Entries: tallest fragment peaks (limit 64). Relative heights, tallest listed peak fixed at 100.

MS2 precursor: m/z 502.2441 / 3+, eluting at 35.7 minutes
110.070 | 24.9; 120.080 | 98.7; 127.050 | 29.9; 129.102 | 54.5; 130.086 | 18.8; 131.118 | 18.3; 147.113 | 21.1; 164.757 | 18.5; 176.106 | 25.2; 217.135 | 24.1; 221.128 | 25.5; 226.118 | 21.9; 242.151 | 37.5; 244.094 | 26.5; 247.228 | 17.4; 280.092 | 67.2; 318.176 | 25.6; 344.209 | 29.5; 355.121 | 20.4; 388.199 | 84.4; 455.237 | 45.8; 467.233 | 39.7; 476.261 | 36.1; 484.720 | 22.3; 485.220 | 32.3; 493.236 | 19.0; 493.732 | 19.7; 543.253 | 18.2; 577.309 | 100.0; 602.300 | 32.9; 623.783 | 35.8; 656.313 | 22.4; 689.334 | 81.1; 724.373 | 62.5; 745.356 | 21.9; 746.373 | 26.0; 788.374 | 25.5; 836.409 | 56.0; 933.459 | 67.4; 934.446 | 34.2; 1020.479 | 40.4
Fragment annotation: 147.113 -> y_1 | 318.176 -> y_3 | 455.237 -> y_4 | 602.300 -> y_5 | 689.334 -> y_6 | 836.409 -> y_7 | 933.459 -> y_8 | 467.233 -> y_8 2+ | 1020.479 -> y_9 | 242.151 -> b_2 | 129.102 -> y_1-H2O | 130.086 -> y_1-NH3 | 623.783 -> y_11-NH3 2+ | 244.094 -> int(QD) | 110.070 -> immonium H | 120.080 -> immonium F
Top candidate: LQQDSPFSFHGNK
Probability correct: 99%
Molecular formula: C67H97N19O21; Calculated monoisotopic mass: 1503.7106 Da; Mass error: -0.1 ppm; Explained intensity: 46%; Bonds covered: 9 of 12; Taxon: Rattus norvegicus

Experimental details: Sample origin: Rattus norvegicus. The protein sample was treated with trypsin for digestion. Instrument: Orbitrap Exploris 480 (fragmentation by HCD).